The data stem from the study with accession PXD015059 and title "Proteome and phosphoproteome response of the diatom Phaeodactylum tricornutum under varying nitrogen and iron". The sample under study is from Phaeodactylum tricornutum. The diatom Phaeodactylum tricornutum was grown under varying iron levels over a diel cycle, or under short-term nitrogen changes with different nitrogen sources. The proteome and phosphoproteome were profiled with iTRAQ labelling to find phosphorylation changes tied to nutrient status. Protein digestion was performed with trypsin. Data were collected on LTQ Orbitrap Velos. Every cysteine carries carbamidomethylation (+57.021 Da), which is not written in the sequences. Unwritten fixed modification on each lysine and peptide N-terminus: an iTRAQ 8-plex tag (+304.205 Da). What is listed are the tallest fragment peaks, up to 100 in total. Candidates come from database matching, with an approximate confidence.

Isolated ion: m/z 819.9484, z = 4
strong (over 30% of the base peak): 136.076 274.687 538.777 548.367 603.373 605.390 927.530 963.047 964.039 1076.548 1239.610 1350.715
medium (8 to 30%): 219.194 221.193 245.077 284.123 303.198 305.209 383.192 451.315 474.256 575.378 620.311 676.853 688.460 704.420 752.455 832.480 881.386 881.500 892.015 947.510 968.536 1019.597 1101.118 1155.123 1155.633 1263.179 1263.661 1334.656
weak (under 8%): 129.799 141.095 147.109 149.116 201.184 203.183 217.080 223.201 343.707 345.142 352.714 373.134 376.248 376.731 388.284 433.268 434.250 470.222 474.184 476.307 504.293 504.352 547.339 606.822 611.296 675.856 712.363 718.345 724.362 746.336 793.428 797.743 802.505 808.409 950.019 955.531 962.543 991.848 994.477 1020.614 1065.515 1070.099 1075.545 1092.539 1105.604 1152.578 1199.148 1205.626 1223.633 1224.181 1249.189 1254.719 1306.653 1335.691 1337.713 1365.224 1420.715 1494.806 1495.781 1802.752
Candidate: AGAVTQDEYLAAKPDAVSEFGPK
Certainty: 99%
Alternative assignments: none close
Modified residues: only the fixed ones | Calculated monoisotopic mass: 3275.7806 Da | Precursor error: -4.9 ppm | Intensity explained: 71% | Backbone bonds with an ion: 19 of 22 | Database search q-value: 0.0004 | Neutral mass: 3275.764 Da | Stretches of unproven order: A3-V4, P14-A16
Fragment matches: {"136.076": "immonium Y", "217.080": "internal SE", "245.077": "internal DE", "274.687": "y2^2", "284.123": "internal PDA", "303.198": "y3^2", "305.209": "cleaved tag", "345.142": "internal TQD", "373.134": "internal QDE", "376.248": "b1", "376.731": "y4^2", "383.192": "internal PDAV", "433.268": "b2", "451.315": "y1", "470.222": "internal PDAVS", "474.184": "internal TQDE", "476.307": "a3", "548.367": "y2", "575.378": "a4", "603.373": "b4", "605.390": "y3", "675.856": "y10^2", "688.460": "internal LAAK", "704.420": "b5", "752.455": "y4", "832.480": "b6", "881.500": "y5", "892.015": "y11^2", "927.530": "y12^2", "947.510": "b7", "955.531": "b13-17^2", "963.047": "y13^2", "964.039": "b13^2", "968.536": "y6", "1019.597": "y14^2", "1076.548": "b8", "1101.118": "y15^2", "1105.604": "b16^2", "1155.123": "b17^2", "1155.633": "b17^2 M+1", "1239.610": "b9", "1263.179": "b19^2", "1335.691": "b10-17", "1337.713": "y19^2", "1350.715": "y10", "1365.224": "b21^2"}